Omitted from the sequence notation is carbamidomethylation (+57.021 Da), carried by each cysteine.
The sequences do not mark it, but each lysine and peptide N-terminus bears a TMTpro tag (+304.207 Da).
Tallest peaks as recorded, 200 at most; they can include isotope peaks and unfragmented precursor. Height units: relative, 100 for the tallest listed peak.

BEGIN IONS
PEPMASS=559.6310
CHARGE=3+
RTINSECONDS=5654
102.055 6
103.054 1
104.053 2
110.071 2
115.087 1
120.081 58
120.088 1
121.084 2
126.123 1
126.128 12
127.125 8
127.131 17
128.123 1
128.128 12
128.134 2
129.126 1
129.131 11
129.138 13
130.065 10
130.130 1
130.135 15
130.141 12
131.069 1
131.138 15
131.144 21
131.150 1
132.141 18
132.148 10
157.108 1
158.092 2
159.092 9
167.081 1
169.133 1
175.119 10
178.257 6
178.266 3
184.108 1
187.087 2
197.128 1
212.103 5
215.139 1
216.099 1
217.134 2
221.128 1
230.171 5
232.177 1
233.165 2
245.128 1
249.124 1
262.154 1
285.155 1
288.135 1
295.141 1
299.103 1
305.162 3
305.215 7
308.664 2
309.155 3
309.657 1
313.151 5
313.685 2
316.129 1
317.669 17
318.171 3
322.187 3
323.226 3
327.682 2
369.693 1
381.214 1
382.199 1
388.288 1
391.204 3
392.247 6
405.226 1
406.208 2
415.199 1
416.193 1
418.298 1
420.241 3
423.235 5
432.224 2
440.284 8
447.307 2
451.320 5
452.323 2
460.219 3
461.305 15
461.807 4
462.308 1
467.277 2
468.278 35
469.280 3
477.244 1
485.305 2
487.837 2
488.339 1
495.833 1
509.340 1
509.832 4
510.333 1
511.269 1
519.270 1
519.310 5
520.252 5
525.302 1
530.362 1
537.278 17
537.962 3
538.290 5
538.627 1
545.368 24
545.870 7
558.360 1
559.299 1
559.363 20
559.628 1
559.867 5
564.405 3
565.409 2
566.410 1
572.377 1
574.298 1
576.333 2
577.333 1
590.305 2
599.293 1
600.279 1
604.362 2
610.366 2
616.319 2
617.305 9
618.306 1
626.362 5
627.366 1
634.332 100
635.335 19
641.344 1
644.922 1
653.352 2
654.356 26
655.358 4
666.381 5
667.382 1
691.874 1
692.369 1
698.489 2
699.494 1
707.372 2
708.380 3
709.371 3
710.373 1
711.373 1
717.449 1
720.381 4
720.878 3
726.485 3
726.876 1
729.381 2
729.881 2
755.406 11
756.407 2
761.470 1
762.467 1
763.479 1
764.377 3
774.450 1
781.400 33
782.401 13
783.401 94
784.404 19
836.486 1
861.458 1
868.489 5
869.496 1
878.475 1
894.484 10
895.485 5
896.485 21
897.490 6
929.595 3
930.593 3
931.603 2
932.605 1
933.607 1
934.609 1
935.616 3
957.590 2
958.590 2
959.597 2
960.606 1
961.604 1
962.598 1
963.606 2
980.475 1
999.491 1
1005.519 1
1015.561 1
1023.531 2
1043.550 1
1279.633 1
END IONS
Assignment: YWEIFPNTFR
Match confidence: 99%
PTMs: only the fixed ones
Calculated monoisotopic mass: 1675.8683 Da
Intensity explained: 74%
Cleavages seen: 9 of 9
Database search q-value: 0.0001
Observed mass: 1675.871 Da
Peak assignments: [(102.055, "imm E"), (120.081, "imm F"), (121.084, "imm F M+1"), (126.123, "tag reporter"), (126.128, "tag reporter"), (127.125, "tag reporter"), (127.131, "tag reporter"), (128.123, "tag reporter"), (128.128, "tag reporter"), (128.134, "tag reporter"), (129.126, "tag reporter"), (129.131, "tag reporter"), (129.138, "tag reporter"), (130.130, "tag reporter"), (130.135, "tag reporter"), (130.141, "tag reporter"), (131.138, "tag reporter"), (131.144, "tag reporter"), (131.150, "tag reporter"), (132.141, "tag reporter"), (132.148, "tag reporter"), (157.108, "y1-H2O"), (158.092, "y1-NH3"), (159.092, "imm W"), (175.119, "y1"), (184.108, "PN-CO internal"), (212.103, "PN internal"), (216.099, "NT internal"), (217.134, "FP-CO internal"), (221.128, "TF-CO internal"), (245.128, "FP internal"), (249.124, "TF internal"), (288.135, "WE-CO internal"), (295.141, "PNT-H2O internal"), (305.162, "y2-NH3"), (305.215, "intact tag"), (308.664, "y5-H2O²⁺"), (309.155, "y5-NH3²⁺"), (309.657, "y5-NH3²⁺ M+1"), (313.151, "PNT internal"), (316.129, "WE internal"), (317.669, "y5²⁺"), (318.171, "y5²⁺ M+1"), (322.187, "y2"), (382.199, "y6-H2O²⁺"), (391.204, "y6²⁺"), (405.226, "y3-H2O"), (406.208, "y3-NH3"), (423.235, "y3"), (440.284, "a1"), (460.219, "FPNT internal"), (468.278, "b1"), (469.280, "b1 M+1"), (519.270, "y4-H2O"), (520.252, "y4-NH3"), (537.278, "y4"), (559.628, "precursor³⁺"), (616.319, "y5-H2O"), (617.305, "y5-NH3"), (618.306, "y5-NH3 M+1"), (626.362, "a2"), (627.366, "a2 M+1"), (634.332, "y5"), (635.335, "y5 M+1"), (654.356, "b2"), (655.358, "b2 M+1"), (755.406, "a3"), (756.407, "a3 M+1"), (764.377, "y6-NH3"), (781.400, "y6"), (782.401, "y6 M+1"), (783.401, "b3"), (784.404, "b3 M+1"), (868.489, "a4"), (869.496, "a4 M+1"), (878.475, "b4-H2O"), (894.484, "y7"), (895.485, "y7 M+1"), (896.485, "b4"), (897.490, "b4 M+1"), (1005.519, "y8-H2O"), (1015.561, "a5"), (1023.531, "y8"), (1043.550, "b5")]

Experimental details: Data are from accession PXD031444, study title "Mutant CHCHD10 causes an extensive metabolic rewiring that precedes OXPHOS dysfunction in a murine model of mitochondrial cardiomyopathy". The sample is from Mus musculus. Conditions of this sample: material: heart. Proteins were subjected to digestion with trypsin. MS2 spectra: HCD, acquired on Orbitrap Fusion Lumos.